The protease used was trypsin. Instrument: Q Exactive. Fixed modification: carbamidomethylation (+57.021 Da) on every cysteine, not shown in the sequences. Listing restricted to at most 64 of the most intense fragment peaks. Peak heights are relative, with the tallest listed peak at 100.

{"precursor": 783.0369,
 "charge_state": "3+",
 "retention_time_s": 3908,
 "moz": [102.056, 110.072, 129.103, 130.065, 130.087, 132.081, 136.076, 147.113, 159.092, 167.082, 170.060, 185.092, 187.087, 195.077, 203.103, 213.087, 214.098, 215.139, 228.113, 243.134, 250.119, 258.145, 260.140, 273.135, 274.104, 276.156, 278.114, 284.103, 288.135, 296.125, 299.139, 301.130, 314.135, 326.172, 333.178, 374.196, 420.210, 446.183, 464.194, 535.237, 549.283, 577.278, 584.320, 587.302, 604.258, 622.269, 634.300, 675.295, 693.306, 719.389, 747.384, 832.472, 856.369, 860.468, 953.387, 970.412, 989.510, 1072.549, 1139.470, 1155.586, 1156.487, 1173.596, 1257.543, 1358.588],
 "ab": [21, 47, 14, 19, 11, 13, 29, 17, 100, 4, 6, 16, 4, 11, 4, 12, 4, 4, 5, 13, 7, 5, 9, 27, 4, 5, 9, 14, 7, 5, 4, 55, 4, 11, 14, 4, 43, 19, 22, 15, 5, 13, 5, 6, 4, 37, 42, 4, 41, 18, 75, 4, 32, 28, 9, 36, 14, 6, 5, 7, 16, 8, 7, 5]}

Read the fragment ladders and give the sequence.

The 3+ precursor at m/z 783.0369 corresponds to a neutral mass of 2346.089 Da.

y series, C-terminal end first, starting from the mass of water plus a proton (19.018):
y1 147.113: +128.095 = K
y2 276.156: +129.043 = E
y3 333.178: +57.022 = G
y4 420.210: +87.032 = S
y5 535.237: +115.027 = D
y6 622.269: +87.032 = S
y7 693.306: +71.037 = A
y8 856.369: +163.063 = Y
y9 970.412: +114.043 = N
y10 1156.487: +186.075 = W
y11 1257.543: +101.056 = T
y12 1358.588: +101.045 = T
From the final y ion to the whole peptide (MH+): 988.51 = a stretch of undetermined residues

Start at 1.007 (a proton) and follow the b series from the N-terminus:
b2 301.130: +300.123 = a gap, perhaps H + Y, or N + W
b3 464.194: +163.064 = Y
b4 577.278: +113.084 = L/I
b5 634.300: +57.022 = G
b6 747.384: +113.084 = L/I
b7 860.468: +113.084 = L/I
b8 989.510: +129.042 = E

These steps get as far as <300.123>YLGLLETTWNYASDSGEK, leaving the gaps open. L is written for L/I.

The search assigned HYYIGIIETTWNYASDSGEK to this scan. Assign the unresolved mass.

Gap 300.123 -> HY (300.122)
Peptide mass: 2346.080 Da (calculated).

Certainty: 99%
Assigned peaks: 159.092 [imm. W], 747.384 [b6], 301.130 [b2], 110.072 [imm. H], 420.210 [y4], 634.300 [b5], 693.306 [y7], 622.269 [y6], 970.412 [y9], 856.369 [y8], 136.076 [imm. Y], 860.468 [b7], 273.135 [a2], 464.194 [b3], 102.056 [imm. E], 446.183 [b3-H2O], 719.389 [a6], 147.113 [y1], 1156.487 [y10], 185.092 [int(TT-H2O)], 535.237 [y5], 333.178 [y3], 129.103 [y1-H2O], 989.510 [b8], 577.278 [b4], 243.134 [int(IE)], 130.087 [y1-NH3], 278.114 [int(NY)], 260.140 [int(TW-CO)], 953.387 [y9-NH3], 1173.596 [b10-H2O], 288.135 [int(TW)], 250.119 [int(NY-CO)], 1257.543 [y11], 1072.549 [b9-H2O], 587.302 [b10-H2O++], 1139.470 [y10-NH3], 276.156 [y2], 549.283 [a4], 258.145 [y2-H2O], 1358.588 [y12], 832.472 [a7], 675.295 [y7-H2O], 215.139 [int(IE-CO)], 274.104 [int(ASD)], 203.103 [int(TT)], 374.196 [b6++], 604.258 [y6-H2O]